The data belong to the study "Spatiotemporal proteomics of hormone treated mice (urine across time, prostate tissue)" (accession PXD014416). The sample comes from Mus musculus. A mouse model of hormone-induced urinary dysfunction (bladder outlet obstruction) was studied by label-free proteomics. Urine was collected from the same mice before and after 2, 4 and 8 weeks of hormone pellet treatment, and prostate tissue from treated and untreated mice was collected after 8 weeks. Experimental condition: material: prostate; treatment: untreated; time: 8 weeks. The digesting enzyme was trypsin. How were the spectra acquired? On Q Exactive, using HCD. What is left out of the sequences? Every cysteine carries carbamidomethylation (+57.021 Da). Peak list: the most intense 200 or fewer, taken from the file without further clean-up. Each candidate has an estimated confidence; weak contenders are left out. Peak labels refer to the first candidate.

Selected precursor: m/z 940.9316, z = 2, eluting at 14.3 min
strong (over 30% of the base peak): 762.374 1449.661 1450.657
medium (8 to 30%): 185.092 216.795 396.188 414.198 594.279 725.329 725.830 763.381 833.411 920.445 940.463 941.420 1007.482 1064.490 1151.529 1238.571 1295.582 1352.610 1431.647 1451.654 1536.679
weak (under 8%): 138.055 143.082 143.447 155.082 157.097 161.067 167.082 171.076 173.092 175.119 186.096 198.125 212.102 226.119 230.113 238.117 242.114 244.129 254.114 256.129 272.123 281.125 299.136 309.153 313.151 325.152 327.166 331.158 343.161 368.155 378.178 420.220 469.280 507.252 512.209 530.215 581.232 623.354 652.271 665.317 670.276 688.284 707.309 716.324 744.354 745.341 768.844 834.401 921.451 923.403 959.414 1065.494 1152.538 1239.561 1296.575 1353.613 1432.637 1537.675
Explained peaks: 175.12 -> y1, 420.22 -> y4, 507.25 -> y5, 594.28 -> y6, 665.32 -> y7, 762.37 -> y8, 833.41 -> y9, 920.45 -> y10, 1007.48 -> y11, 1064.49 -> y12, 1151.53 -> y13, 1238.57 -> y14, 1295.58 -> y15, 1352.61 -> y16, 1449.66 -> y17, 725.33 -> y17²⁺, 1536.68 -> y18, 768.84 -> y18²⁺, 143.08 -> b2, 244.13 -> b3, 744.35 -> y8-H2O, 745.34 -> y8-NH3, 1431.65 -> y17-H2O, 716.32 -> y17-H2O²⁺, 226.12 -> b3-H2O, 327.17 -> b4-H2O, 414.20 -> b5-H2O, 155.08 -> internal PG, 157.10 -> internal SP-CO, 167.08 -> internal SP-H2O, 173.09 -> internal AT, 185.09 -> internal SP, 212.10 -> internal PGG, 238.12 -> internal SAP-H2O, 242.11 -> internal SPG, 256.13 -> internal SAP, 299.14 -> internal SPGG, 343.16 -> internal TSPG, 186.10 -> internal SP iso1, 725.83 -> y17²⁺ iso1, 763.38 -> y8 iso1, 921.45 -> y10 iso1, 1065.49 -> y12 iso1, 1152.54 -> y13 iso1, 1296.58 -> y15 iso1, 1353.61 -> y16 iso1, 1450.66 -> y17 iso1, 1451.65 -> y17 iso2, 1537.68 -> y18 iso1
Putative IDs:
1. AATTSPGGSSGSSAPASSTSGR, 99%
PTMs: none
Formula: C72H121N25O34
Monoisotopic mass: 1879.8508 Da
Matched intensity: 83%
Protein match: Mucin-19 (Muc19, Q6PZE0)
Taxon: Mus musculus
Precursor neutral mass: 1879.849 Da
Order not fixed by the main ion series: T19-G21